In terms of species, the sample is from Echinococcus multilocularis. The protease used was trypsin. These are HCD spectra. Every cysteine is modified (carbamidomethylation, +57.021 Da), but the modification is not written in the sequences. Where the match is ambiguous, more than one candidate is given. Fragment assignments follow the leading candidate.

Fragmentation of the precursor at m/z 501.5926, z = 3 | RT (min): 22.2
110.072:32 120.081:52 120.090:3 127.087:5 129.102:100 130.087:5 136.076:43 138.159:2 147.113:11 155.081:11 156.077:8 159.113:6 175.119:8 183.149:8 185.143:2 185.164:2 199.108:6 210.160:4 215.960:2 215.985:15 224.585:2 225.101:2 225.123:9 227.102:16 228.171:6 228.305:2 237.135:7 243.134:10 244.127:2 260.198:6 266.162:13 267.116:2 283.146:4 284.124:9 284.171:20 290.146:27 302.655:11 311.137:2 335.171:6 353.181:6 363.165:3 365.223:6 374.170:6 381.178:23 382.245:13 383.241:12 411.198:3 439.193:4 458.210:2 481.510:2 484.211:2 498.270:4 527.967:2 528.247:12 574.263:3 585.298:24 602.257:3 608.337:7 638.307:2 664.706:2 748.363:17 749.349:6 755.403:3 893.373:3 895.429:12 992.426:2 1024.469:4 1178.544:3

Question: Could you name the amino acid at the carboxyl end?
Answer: Lysine, K.

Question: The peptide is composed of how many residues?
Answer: Length: 13 residues.

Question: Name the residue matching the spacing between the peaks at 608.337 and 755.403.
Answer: Subtraction gives 147.066, which matches the residue mass of phenylalanine (F) (147.068).

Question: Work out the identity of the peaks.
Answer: [(110.07, "H immonium"), (120.08, "F immonium"), (127.09, "internal PG-CO"), (129.10, "y(1)-H2O"), (130.09, "y(1)-NH3"), (136.08, "Y immonium"), (147.11, "y(1)"), (155.08, "internal PG"), (199.11, "internal PE-CO"), (210.16, "b(2)-H2O"), (227.10, "internal PE"), (228.17, "b(2)"), (237.14, "internal VH"), (266.16, "y(2)-H2O"), (283.15, "internal FY-CO"), (284.12, "internal GPE"), (284.17, "y(2)"), (311.14, "internal FY"), (365.22, "b(4)-NH3"), (374.17, "internal PEF"), (381.18, "internal PGPE"), (382.25, "b(4)"), (383.24, "y(3)"), (439.19, "internal SDVH"), (498.27, "y(4)"), (528.25, "internal PGPEF"), (585.30, "y(5)"), (608.34, "b(6)"), (638.31, "y(11)++"), (748.36, "y(6)"), (755.40, "b(7)"), (895.43, "y(7)"), (1024.47, "y(8)"), (1178.54, "y(10)")]

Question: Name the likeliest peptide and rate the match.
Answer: KVPGPEFYSDVHK
Confidence in the match: very high